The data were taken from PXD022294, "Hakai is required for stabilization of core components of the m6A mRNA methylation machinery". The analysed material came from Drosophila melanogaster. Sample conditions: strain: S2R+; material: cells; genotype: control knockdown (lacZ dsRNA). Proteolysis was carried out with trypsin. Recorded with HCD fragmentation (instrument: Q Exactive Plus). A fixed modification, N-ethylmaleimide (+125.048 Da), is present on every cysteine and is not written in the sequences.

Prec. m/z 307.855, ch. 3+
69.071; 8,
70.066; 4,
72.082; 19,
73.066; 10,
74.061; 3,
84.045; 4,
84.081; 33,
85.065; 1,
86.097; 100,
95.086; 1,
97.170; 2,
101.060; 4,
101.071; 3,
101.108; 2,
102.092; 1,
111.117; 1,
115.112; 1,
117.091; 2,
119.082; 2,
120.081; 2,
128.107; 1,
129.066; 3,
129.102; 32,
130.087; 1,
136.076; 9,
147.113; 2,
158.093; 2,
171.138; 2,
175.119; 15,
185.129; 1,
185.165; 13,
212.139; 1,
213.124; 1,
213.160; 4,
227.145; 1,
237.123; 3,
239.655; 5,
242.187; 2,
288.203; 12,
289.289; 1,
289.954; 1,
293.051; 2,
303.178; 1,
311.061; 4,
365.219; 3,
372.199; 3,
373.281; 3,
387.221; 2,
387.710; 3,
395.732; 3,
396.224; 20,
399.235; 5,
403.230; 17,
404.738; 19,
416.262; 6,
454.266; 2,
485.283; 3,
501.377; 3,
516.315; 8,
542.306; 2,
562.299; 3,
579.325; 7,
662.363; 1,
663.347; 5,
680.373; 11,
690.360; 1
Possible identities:
- IKTYQIR, confident
Mods: none
Elemental formula: C42H72N12O11
Monoisotopic mass: 920.5444 Da
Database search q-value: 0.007
Measured neutral mass: 920.543 Da
Stretches of unproven order: none
Ions assigned:
mz,ion
86.097,imm. L/I
84.081,imm. K-17
396.224,y6-17^2
404.738,y6^2
175.119,y1
288.203,y2
680.373,y5
136.076,imm. Y
579.325,y4
416.262,y3
399.235,y3-17
663.347,y5-17
84.045,imm. Q-17
101.071,imm. Q
562.299,y4-17
365.219,b6-18^2
395.732,y6-18^2
74.061,imm. T
158.093,y1-17
101.108,imm. K
242.187,b2
662.363,y5-18